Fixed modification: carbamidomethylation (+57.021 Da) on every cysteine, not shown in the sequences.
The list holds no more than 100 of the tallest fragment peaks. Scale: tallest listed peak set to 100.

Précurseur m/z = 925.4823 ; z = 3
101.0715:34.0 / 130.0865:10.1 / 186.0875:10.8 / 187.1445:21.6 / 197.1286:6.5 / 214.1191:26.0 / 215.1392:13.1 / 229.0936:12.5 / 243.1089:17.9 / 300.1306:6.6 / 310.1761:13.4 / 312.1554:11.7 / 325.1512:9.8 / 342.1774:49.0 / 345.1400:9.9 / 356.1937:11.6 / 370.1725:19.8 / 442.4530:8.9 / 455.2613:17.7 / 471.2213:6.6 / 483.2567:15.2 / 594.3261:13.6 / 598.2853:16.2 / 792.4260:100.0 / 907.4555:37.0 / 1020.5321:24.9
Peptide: VNQLDTQLTLNNADTLIDPTGNLYK 0.90
Calculated mass: 2773.4134 Da
Mass error: +4.2 ppm
Intensity explained: 93%
Cleavages seen: 8 of 24
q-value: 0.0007
Neutral mass: 2773.425 Da
Annotation: y2+ +YK (310.1761) | y5+ +GNL (594.3261) | y7+ +PT (792.4260) | y8+ +D (907.4555) | y9+ +I (1020.5321) | b2+ +VN (214.1191) | b3+ +Q (342.1774) | b4+ +L (455.2613) | y1-NH3+ (130.0865) | b3-NH3+ (325.1512) | internal NA (186.0875) | internal LT-CO (187.1445) | internal LT-H2O (197.1286) | internal LT (215.1392) | internal NN (229.0936) | internal NQ (243.1089) | internal NNA (300.1306) | internal DTQ (345.1400) | internal NQL (356.1937) | internal PTGN (370.1725) | internal NQLD (471.2213) | internal PTGNL (483.2567) | imm. Q (101.0715)

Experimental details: Protein digestion was performed with trypsin. Acquisition was done on Q Exactive.